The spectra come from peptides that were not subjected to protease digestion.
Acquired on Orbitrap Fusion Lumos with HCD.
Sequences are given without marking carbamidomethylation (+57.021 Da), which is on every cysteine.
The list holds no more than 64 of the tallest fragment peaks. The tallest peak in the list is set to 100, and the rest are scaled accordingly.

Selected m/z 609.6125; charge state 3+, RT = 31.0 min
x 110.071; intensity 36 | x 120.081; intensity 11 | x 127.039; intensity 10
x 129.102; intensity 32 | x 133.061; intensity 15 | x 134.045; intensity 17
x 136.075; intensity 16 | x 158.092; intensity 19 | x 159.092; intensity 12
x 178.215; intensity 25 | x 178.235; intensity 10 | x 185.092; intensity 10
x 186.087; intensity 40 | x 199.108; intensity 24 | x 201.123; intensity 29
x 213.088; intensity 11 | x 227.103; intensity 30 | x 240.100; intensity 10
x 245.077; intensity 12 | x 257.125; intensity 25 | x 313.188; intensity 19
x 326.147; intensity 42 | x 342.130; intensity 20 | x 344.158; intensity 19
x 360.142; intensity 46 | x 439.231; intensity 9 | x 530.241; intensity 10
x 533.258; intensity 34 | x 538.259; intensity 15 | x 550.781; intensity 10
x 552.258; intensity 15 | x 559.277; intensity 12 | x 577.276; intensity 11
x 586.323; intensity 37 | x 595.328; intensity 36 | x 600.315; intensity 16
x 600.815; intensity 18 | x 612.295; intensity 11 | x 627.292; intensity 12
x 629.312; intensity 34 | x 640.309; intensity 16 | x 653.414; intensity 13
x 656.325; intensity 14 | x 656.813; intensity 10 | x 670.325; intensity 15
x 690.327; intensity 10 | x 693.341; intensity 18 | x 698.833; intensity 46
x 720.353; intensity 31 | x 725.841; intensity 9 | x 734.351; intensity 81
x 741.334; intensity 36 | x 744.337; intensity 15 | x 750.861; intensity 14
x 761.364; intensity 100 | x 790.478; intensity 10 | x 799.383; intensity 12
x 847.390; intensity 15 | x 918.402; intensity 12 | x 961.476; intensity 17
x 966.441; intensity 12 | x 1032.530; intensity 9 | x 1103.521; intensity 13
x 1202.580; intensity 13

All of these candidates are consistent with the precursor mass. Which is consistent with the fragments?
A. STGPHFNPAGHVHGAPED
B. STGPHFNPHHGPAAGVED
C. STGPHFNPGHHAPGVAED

STGPHFNPAGHVHGAPED (A). How many b and y ions match? 13 for A, 4 for B and 4 for C.

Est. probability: 99%
Peak assignments: 110.071 [H immonium]; 120.081 [F immonium]; 134.045 [y(1)]; 245.077 [y(2)-18]; 342.130 [y(3)-18]; 360.142 [y(3)]; 552.258 [b(11)^2]; 627.292 [b(6)]; 670.325 [b(13)^2]; 690.327 [b(14)-17^2]; 698.833 [b(14)^2]; 725.841 [b(15)-17^2]; 734.351 [b(15)^2]; 741.334 [b(7)]; 847.390 [b(17)^2]; 918.402 [y(9)]; 966.441 [b(10)]; 1103.521 [b(11)]; 1202.580 [b(12)]